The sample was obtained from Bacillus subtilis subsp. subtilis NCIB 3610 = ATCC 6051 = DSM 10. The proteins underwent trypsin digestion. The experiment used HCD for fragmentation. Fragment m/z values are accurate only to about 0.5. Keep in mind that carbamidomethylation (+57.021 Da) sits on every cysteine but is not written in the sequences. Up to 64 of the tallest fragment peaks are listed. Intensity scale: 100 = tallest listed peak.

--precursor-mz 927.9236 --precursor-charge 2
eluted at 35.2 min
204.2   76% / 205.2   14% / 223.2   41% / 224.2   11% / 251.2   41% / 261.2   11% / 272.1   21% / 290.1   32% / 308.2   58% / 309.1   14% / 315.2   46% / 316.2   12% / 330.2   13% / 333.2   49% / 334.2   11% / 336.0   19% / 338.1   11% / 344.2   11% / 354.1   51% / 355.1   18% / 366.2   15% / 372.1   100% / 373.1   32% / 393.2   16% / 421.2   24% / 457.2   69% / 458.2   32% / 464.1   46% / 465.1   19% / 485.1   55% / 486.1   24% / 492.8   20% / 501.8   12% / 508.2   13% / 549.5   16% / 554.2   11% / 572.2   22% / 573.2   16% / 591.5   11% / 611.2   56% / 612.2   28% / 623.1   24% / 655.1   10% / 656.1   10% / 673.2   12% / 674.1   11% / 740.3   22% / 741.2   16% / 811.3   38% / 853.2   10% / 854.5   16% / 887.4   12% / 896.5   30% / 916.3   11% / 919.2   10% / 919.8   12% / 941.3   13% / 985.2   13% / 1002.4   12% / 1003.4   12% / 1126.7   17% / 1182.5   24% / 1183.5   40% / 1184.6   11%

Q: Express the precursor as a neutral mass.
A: It is 1853.833 Da, since (m/z − 1.00728) × 2 gives that value.

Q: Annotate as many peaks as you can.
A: {"y2 +GK": 204.2, "y3 +E": 333.2, "y4 +M": 464.1, "y5 +F": 611.2, "y6 +E": 740.3, "y12": 1182.5, "y16^2": 811.3, "y17^2 +S": 854.5, "b3 +M(+15.99)SH": 372.1, "b4 +I": 485.1, "b5 +S": 572.2, "b6 +T": 673.2, "b11": 1002.4, "b11^2": 501.8, "b3-H2O": 354.1, "b5-H2O": 554.2, "b6-H2O": 655.1, "a3": 344.2, "a4": 457.2, "b3-H2O iso1": 355.1, "b3 iso1": 373.1, "y4 iso1": 465.1, "y5 iso1": 612.2}

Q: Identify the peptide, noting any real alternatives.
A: M(+15.99)SHISTGGGASLEFMEGK
Confidence: 0.99

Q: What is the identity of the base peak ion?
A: m/z: 372.1 | Ion: b3 | Description: the first 3 residues (MSH), charge 1+

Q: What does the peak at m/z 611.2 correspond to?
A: m/z 611.2 is assigned as y5, that is, the last 5 residues (FMEGK), charge 1+.

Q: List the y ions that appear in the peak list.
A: y2, y3, y4, y5, y6, y12, y16 and y17.

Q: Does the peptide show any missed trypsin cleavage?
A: Count: 0.